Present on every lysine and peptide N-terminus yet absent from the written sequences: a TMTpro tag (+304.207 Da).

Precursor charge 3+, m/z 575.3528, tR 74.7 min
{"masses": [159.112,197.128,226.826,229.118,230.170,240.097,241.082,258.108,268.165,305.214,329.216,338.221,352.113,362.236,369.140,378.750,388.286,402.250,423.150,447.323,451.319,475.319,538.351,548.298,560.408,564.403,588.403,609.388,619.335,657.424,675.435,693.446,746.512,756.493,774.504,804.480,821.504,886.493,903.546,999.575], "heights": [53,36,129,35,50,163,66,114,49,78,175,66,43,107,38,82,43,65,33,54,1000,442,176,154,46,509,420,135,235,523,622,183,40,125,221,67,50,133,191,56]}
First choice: GLISVEQEIK
Match probability: 0.99
Competing matches: n/a
Theoretical neutral mass: 1723.0377 Da
Ion assignments:
229.118  internal-VE
240.097  internal-EQ-H2O
258.108  internal-EQ
305.214  cleaved tag
338.221  y3-H2O²⁺
362.236  b1
402.250  y4-H2O²⁺
447.323  a2
451.319  y1
475.319  b2
560.408  a3
564.403  y2
588.403  b3
657.424  b4-H2O
675.435  b4
693.446  y3
746.512  a5
756.493  b5-H2O
774.504  b5
804.480  y4-NH3
821.504  y4
903.546  b6
Probable co-eluting peptide: NEAPLGIVYGSDAVASK [z=4] - y2 538.351, b2 548.298, y3 609.388, b3 619.335, b6 886.493, b7 999.575

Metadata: Protease used: trypsin. Measured on Orbitrap Fusion Lumos.